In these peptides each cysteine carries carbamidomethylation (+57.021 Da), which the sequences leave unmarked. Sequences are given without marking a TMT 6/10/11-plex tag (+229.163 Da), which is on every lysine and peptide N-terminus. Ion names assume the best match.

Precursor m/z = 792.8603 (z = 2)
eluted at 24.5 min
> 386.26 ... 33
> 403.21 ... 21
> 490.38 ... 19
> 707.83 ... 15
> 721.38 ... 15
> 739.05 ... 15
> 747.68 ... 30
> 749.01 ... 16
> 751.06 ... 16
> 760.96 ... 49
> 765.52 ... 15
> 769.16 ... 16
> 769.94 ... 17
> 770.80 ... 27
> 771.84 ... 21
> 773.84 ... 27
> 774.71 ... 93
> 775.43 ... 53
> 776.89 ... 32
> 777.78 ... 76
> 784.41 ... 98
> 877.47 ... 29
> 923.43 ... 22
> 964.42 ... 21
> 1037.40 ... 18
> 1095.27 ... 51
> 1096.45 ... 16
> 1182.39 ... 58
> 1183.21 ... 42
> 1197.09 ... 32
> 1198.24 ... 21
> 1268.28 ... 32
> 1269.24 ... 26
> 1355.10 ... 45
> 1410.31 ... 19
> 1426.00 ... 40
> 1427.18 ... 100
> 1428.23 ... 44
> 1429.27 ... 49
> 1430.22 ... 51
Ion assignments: 403.21 y3, 490.38 y4, 923.43 y8, 1037.40 y9, 1197.09 y10, 1268.28 y11, 749.01 b5, 877.47 b6, 964.42 b7, 1095.27 b8, 1182.39 b9, 1410.31 b11, 721.38 a5, 1096.45 b8 isotope, 1183.21 b9 isotope, 1198.24 y10 isotope, 1269.24 y11 isotope
Call: SACNSQSMSPMR
Reliability: almost certain
Modified residues: only the fixed ones | Calculated mass: 1583.7057 Da | Bonds covered: 10 of 11 | Protein: Growth factor receptor-bound protein 14 (Grb14, Q9JLM9) | Observed mass: 1583.706 Da | Order not fixed by the main ion series: P10-M11

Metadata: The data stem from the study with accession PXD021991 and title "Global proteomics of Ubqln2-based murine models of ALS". Species listed for the study: Homo sapiens and Mus musculus. Conditions of this sample: material: hippocampus; tmt channels: Ubqln2 knockout and wild type littermates mixed; method: TMT10-plex SPS-MS3, Orbitrap Fusion; fraction: 11. The peptides come from proteins digested with trypsin. Fragmentation type: CID. Low-resolution MS/MS; allow 0.5 m/z on fragment masses.